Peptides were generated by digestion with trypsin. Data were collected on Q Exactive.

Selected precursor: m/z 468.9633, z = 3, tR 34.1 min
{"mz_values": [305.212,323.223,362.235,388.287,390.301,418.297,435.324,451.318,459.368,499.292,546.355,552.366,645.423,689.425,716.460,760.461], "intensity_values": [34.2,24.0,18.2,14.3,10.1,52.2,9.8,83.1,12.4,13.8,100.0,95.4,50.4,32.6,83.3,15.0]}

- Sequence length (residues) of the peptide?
  7 residues in total.

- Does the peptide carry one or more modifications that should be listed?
  Yes, the following: a TMTpro tag on the N-terminus and a TMTpro tag on K7.

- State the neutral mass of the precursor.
  Result 1403.868 Da; calc: (m/z − 1.00728) × 3.

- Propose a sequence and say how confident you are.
  (tmtpro)-LQVAHTK(tmtpro)
Confidence in the match: almost certain

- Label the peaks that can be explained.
  305.21: tag ion; 390.30: a1; 418.30: b1; 451.32: y1; 546.36: b2; 552.37: y2; 645.42: b3; 689.43: y3; 716.46: b4; 760.46: y4

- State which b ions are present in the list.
  b1, b2, b3 and b4.

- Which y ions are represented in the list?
  y1, y2, y3 and y4.

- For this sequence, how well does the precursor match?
  Theory gives m/z 468.9655; the error is then -4.6 ppm.